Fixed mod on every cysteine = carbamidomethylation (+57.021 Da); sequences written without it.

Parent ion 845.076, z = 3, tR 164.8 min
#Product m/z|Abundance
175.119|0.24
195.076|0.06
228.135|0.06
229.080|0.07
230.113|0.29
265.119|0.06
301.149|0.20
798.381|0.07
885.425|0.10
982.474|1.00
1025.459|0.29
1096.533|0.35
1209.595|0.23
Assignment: TQAVEYFGEWILNPSNYAFQR
Confidence in the match: fairly confident, 90%
Alternatives: -
Elemental formula: C118H165N29O34; Share of listed intensity explained: 94%; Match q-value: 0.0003; Protein match: MAP kinase-activating death domain protein (Madd, Q80U28); Precursor neutral mass: 2532.206 Da; Residues whose order the peaks leave open: T1-Q2, V4-E9, W10-I11, N16-Q20
Marked peaks:
175.119	y1
228.135	internal LN
230.113	b2
301.149	b3
798.381	y6
885.425	y7
982.474	y8
1025.459	b9
1096.533	y9
1209.595	y10

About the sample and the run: Biological source: Mus musculus. Recorded for this sample: material: whole brain lysate immunoprecipitate; treatment: anti-Gαo IP, GDP; dose: 100 µM nucleotide; extract: gel plug in-gel tryptic digest. Proteins were subjected to digestion with trypsin. The mass spectrometer used for acquisition was Q Exactive Plus.